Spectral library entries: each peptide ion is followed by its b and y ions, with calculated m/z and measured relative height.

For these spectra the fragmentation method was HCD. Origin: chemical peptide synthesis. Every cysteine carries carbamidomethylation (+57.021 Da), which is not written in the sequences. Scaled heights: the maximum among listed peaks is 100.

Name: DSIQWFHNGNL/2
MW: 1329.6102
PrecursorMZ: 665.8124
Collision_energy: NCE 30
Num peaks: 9
132.102 12 y1
203.066 35 b2
316.150 30 b3
444.209 39 b4
554.268 71 y5
630.288 13 b5
701.337 61 y6
887.416 100 y7
1015.474 56 y8

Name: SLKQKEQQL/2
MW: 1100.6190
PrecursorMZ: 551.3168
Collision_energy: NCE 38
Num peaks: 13
132.102 31 y1
201.123 63 b2
260.160 36 y2
329.218 23 b3
421.740 22 b7^2+
451.259 35 y7^2+
457.277 60 b4
585.372 23 b5
645.357 60 y5
714.414 21 b6
773.415 38 y6
842.473 35 b7
901.510 100 y7

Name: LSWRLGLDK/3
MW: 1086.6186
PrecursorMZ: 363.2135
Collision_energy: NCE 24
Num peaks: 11
147.113 8 y1
201.123 3 b2
262.140 5 y2
351.219 1 y6^2+
432.245 2 y4
444.259 27 y7^2+
487.775 100 y8^2+
543.304 1 b4
545.329 2 y5
701.430 2 y6
713.409 5 b6

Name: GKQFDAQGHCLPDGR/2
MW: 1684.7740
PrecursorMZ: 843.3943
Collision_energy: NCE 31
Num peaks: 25
175.119 8 y1
186.124 22 b2
232.140 100 y2
314.182 26 b3
444.220 95 y4
461.251 9 b4
557.304 16 y5
576.278 23 b5
613.273 9 y11^2+
686.807 19 y12^2+
717.335 34 y6
750.836 31 y13^2+
775.373 13 b7
814.884 13 y14^2+
832.395 8 b8
854.394 32 y7
911.415 61 y8
969.454 15 b9
1039.474 27 y9
1110.511 51 y10
1129.484 13 b10
1225.538 50 y11
1242.568 34 b11
1372.606 44 y12
1454.648 19 b13

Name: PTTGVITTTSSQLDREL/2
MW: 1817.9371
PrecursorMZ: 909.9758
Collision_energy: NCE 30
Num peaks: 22
132.102 2 y1
199.108 17 b2
300.155 13 b3
357.177 32 b4
417.246 22 y3
456.245 54 b5
532.273 6 y4
569.329 22 b6
645.357 8 y5
670.377 4 b7
773.415 5 y6
860.447 12 y7
861.449 3 y16^2+
947.479 20 y8
1048.527 28 y9
1149.575 40 y10
1250.622 100 y11
1363.706 78 y12
1462.775 8 y13
1519.796 15 y14
1620.844 14 y15
1721.892 3 y16

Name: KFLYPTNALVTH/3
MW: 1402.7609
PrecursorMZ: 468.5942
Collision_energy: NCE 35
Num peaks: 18
156.077 100 y1
235.142 3 y4^2+
257.124 77 y2
276.171 4 b2
356.193 46 y3
389.255 16 b3
426.732 3 y8^2+
468.253 3 b8^2+
469.277 23 y4
540.314 14 y5
552.318 64 b4
638.340 1 y11^2+
649.371 2 b5
654.357 12 y6
750.419 4 b6
755.405 3 y7
864.461 4 b7
935.499 2 b8

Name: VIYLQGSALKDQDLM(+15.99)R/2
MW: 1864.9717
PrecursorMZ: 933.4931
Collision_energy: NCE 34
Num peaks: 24
175.119 13 y1
213.160 100 b2
376.223 89 b3
435.238 18 y3
489.307 10 b4
550.265 3 y4
617.366 3 b5
625.314 5 y11^2+
678.324 18 y5
689.343 6 y12^2+
745.885 9 y13^2+
793.351 15 y6
827.417 16 y14^2+
832.456 3 b8
883.959 3 y15^2+
921.446 14 y7
1034.530 13 y8
1105.567 6 y9
1192.599 6 y10
1249.620 31 y11
1377.679 12 y12
1431.748 4 b13
1490.763 5 y13
1653.827 4 y14

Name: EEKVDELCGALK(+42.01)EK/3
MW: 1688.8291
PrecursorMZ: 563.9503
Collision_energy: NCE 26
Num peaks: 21
147.113 2 y1
259.092 1 b2
276.155 5 y2
280.176 2 y4^2+
315.695 1 y5^2+
344.205 5 y6^2+
365.666 1 b6^2+
424.221 31 y7^2+
446.261 19 y3
480.763 2 y8^2+
502.224 2 b8^2+
530.734 1 b9^2+
559.345 30 y4
630.382 15 y5
687.404 100 y6
716.379 9 y12^2+
730.325 17 b6
843.409 12 b7
847.434 57 y7
1003.440 1 b8
1131.499 1 b10